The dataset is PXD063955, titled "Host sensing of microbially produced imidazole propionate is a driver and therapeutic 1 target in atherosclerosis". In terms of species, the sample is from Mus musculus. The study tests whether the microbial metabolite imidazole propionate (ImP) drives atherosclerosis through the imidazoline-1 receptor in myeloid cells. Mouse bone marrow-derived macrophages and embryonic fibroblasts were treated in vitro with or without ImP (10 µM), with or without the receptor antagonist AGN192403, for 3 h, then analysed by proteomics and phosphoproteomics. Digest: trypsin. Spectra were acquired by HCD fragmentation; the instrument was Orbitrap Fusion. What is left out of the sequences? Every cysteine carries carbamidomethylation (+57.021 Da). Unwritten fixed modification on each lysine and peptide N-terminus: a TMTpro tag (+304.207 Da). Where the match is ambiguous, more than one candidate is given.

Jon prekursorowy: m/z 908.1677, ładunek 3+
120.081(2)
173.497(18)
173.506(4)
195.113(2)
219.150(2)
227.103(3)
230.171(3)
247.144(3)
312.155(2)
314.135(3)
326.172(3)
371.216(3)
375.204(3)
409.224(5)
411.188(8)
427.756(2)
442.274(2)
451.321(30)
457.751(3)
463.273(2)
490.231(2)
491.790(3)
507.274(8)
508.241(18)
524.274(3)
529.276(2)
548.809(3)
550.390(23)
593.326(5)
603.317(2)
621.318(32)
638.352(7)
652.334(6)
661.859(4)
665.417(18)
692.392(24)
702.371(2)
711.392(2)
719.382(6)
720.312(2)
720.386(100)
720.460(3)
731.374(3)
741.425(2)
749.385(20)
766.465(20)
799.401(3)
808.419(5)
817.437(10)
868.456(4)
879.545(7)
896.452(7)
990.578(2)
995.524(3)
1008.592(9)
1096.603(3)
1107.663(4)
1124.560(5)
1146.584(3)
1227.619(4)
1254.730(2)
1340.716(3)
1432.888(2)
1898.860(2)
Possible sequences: {"SDNVPPPTDLQFVELTDVK": 0.99}
Mods: only the fixed ones
Elemental formula: C110[13C]14H198N24[15N]4O39
Share of listed intensity explained: 70%
Backbone bonds with an ion: 14 of 18
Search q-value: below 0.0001
Species: Mus musculus
Measured neutral mass: 2721.481 Da
Peak labels:
imm F: 120.081
internal PP: 195.113
internal FV-CO: 219.150
internal FV: 247.144
internal PTD: 314.135
internal QFV: 375.204
internal PPTD: 411.188
y_1: 451.321
b_2: 507.274
internal PPPTD: 508.241
internal PPTDL: 524.274
y_2: 550.390
a_3: 593.326
b_3: 621.318
internal PPTDLQ: 652.334
y_3: 665.417
a_4: 692.392
b_4-H2O: 702.371
b_4: 720.386
y_4: 766.465
b_5: 817.437
y_5: 879.545
y_6-H2O: 990.578
y_6: 1008.592
y_7: 1107.663
b_9: 1227.619
y_8: 1254.730
b_10: 1340.716